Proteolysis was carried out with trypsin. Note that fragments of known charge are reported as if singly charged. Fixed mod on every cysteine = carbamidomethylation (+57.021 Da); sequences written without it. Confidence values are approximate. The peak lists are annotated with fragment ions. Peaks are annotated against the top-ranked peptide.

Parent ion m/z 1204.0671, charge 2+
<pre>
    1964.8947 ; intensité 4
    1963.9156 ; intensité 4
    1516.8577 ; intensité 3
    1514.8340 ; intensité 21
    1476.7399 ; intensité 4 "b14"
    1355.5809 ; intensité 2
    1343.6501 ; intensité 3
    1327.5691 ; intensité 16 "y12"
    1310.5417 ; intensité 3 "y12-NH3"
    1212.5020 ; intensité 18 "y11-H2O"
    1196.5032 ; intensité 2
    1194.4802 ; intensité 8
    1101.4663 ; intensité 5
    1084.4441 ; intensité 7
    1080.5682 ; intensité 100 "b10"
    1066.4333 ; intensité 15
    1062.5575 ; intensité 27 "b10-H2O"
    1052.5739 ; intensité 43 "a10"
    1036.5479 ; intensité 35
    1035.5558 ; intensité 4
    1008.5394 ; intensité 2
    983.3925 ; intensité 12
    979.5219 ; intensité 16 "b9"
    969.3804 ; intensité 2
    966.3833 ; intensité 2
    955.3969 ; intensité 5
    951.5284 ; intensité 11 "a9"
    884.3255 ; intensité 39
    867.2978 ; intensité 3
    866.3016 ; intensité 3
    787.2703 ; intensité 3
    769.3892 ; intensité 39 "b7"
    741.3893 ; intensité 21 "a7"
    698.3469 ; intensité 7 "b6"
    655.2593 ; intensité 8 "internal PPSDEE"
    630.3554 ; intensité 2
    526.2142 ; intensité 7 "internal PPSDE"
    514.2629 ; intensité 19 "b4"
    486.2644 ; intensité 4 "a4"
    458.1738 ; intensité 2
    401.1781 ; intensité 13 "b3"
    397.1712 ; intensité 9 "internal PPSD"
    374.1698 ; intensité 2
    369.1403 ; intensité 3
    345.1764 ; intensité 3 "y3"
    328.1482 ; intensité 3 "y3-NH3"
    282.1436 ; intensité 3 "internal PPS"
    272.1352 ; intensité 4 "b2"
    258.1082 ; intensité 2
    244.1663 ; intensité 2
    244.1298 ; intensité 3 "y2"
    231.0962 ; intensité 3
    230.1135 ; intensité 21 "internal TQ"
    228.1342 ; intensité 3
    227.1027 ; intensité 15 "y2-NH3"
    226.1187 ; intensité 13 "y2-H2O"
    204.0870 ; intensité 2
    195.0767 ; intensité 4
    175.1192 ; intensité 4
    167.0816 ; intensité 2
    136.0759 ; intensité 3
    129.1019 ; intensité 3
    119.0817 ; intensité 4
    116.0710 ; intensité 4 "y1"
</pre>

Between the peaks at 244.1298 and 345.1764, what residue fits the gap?
The gap amounts to 101.0466; the matching residue is threonine (T) at residue mass 101.0477.

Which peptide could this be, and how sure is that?
RDELPSAPLTPPSDEENDVTQP 99%

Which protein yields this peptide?
SFRICE_003723 (SFRICE_003723, A0A2H1WY88, Spodoptera frugiperda), residues 1111 to 1132 (not unique: other genes encoding it, 1).

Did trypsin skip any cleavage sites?
1 altogether: after R1.

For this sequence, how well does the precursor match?
By calculation the m/z is 1204.0666, which means an error of +0.4 ppm.